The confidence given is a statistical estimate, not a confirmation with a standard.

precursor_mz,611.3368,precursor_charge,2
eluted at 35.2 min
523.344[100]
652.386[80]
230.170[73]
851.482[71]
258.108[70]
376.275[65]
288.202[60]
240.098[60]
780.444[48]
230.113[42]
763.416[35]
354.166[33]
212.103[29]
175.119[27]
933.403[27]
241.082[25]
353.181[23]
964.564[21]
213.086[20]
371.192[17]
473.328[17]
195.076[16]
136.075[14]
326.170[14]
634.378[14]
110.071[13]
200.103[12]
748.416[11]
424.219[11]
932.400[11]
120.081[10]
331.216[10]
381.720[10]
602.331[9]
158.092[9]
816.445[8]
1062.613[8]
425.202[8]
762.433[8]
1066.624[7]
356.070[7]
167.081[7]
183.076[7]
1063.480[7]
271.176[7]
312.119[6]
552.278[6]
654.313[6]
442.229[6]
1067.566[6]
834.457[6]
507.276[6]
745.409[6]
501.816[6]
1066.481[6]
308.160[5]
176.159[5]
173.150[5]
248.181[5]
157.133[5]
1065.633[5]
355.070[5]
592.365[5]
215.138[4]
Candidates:
* QEIAQEFK[TMT6plex] | very strong, 99%
Modifications: a TMT 6/10/11-plex tag on K8
Elemental formula: C52[13C]4H89N12[15N]O17
Monoisotopic mass: 1220.6604 Da
Precursor mass error: -1.1 ppm
Explained intensity: 67%
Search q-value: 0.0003
Protein: Annexin A5 (Anxa5, P48036)
Position in protein: 49-56
Order taken from the database: Q1-E2
Fragment matches:
m/z 120.081: immonium F
m/z 200.103: AQ internal
m/z 230.113: a2
m/z 230.170: cleaved tag
m/z 240.098: b2-18
m/z 241.082: b2-17
m/z 258.108: b2
m/z 353.181: b3-18
m/z 354.166: b3-17
m/z 371.192: b3
m/z 376.275: y1
m/z 381.720: y4-18^2
m/z 424.219: b4-18
m/z 425.202: b4-17
m/z 442.229: b4
m/z 523.344: y2
m/z 552.278: b5-18
m/z 602.331: prec-18^2
m/z 634.378: y3-18
m/z 652.386: y3
m/z 762.433: y4-18
m/z 763.416: y4-17
m/z 780.444: y4
m/z 834.457: y5-17
m/z 851.482: y5
m/z 964.564: y6

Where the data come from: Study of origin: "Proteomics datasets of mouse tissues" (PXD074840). Sample from Mus musculus. Experimental condition: strain: C57BL/6N; sex: male and female mixed in TMT set. Digest: trypsin. Fragmentation was carried out by HCD, with Orbitrap Exploris 240 as the instrument.